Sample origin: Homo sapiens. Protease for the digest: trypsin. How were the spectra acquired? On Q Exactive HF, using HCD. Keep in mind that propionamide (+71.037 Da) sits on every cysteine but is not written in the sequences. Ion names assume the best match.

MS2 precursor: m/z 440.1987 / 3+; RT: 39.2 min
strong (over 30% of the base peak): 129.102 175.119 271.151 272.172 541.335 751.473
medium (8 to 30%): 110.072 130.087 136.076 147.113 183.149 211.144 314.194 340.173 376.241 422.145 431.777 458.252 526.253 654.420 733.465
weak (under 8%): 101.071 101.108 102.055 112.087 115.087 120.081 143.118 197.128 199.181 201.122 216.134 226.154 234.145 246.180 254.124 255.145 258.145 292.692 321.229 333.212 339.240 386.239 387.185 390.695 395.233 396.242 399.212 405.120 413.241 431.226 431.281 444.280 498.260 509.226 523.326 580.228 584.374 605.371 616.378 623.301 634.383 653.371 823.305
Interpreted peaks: 101.108: a1, 102.055: imm E, 129.102: y1-H2O, 130.087: y1-NH3, 136.076: imm Y, 147.113: y1, 216.134: y2-H2O, 234.145: y2, 333.212: y3, 823.305: b7
First choice: KGYEDDDYVSK
P(correct): 90%
Modifications: none
Theoretical neutral mass: 1317.5725 Da
Mass error: +1.4 ppm
Share of listed intensity explained: 19%
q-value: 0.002
Taxon: Homo sapiens
Neutral mass: 1317.574 Da
Order not shown by the fragments: K1-D7